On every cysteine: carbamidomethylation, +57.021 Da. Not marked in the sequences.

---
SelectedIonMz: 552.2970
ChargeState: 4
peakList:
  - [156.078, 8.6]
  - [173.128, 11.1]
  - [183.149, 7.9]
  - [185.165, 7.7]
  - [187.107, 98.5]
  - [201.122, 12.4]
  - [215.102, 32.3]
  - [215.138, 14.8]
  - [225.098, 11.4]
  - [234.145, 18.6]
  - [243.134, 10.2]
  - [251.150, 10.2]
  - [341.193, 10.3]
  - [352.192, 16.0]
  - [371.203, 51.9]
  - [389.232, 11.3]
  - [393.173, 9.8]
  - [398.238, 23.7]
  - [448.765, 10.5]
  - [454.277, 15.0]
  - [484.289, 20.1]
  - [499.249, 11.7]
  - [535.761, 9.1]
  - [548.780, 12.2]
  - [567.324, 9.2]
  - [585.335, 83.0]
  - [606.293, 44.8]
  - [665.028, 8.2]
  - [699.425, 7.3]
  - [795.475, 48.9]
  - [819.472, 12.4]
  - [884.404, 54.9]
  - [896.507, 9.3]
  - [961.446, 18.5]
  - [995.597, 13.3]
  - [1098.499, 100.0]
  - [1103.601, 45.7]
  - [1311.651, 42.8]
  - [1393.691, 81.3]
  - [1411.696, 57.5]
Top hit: DVVSHEFFHIVTPLTIHSK [0.99]
Modifications: none; Monoisotopic mass: 2205.1582 Da; Precursor error: +0.3 ppm; Intensity explained: 74%; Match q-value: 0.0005; Neutral mass: 2205.159 Da; Order taken from the database: D1-V2, V3-F8, P13-L14, S18-K19
Peak annotations:
173.128	int VT-CO
187.107	a2+
201.122	int VT
215.102	b2+
215.138	int LT
225.098	int SH
234.145	y2+
251.150	int HI
341.193	y6-NH3++
371.203	y3+
389.232	y7-H2O++
398.238	y7++
448.765	y8++
484.289	y4+
567.324	y5-H2O+
585.335	y5+
606.293	b10++
795.475	y7+
896.507	y8+
961.446	b8+
995.597	y9+
1098.499	b9+
1393.691	b12-H2O+
1411.696	b12+

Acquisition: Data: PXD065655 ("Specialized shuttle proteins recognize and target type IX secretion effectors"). Biological source: Flavobacterium johnsoniae. Conditions of this sample: strain: CJ1827 (streptomycin-resistant derivative of ATCC 17061); material: cell lysate; medium: Casitone Yeast Extract (CYE); extract: anti-GFP co-immunoprecipitation after DSSO cross-linking. Digestion protease: trypsin. The peptides were measured on Q Exactive Plus. The software merged each recognised isotope cluster into one peak at charge 1.